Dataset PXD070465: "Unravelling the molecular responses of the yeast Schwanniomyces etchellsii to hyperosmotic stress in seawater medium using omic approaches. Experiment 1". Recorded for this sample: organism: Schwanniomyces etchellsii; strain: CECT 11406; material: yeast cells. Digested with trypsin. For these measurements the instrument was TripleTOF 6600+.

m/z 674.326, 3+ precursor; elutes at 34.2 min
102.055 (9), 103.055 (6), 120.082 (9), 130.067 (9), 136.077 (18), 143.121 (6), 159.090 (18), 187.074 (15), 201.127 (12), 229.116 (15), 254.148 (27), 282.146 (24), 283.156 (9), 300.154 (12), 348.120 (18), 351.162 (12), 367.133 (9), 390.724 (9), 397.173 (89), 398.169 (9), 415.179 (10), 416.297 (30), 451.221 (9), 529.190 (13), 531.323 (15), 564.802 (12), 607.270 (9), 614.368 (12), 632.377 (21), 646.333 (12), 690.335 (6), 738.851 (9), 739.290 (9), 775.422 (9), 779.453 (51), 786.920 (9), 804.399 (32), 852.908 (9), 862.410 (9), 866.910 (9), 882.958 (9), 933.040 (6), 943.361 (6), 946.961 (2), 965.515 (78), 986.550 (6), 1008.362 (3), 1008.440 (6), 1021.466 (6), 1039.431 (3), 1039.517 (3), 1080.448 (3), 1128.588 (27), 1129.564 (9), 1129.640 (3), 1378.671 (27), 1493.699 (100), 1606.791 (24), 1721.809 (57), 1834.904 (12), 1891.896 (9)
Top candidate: EGLDLDSYYWFTDLRK
Match confidence: 0.99
Modified residues: none
Intensity explained: 72%
Cleavages seen: 13 of 15
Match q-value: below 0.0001
Residues the ladder does not order: L14-K16
Peak assignments: 102.055 a(1), 120.082 immonium F, 136.077 immonium Y, 159.090 immonium W, 187.074 b(2), 229.116 int. LD, 282.146 b(3)-18, 300.154 b(3), 397.173 b(4)-18, 415.179 b(4), 416.297 y(3), 529.190 int. DSYY, 531.323 y(4), 564.802 y(8)^2+, 614.368 y(5)-18, 632.377 y(5), 646.333 y(9)^2+, 738.851 y(11)-17^2+, 779.453 y(6), 852.908 y(13)-17^2+, 965.515 y(7), 1128.588 y(8), 1378.671 y(10), 1493.699 y(11), 1606.791 y(12), 1721.809 y(13), 1834.904 y(14), 1891.896 y(15)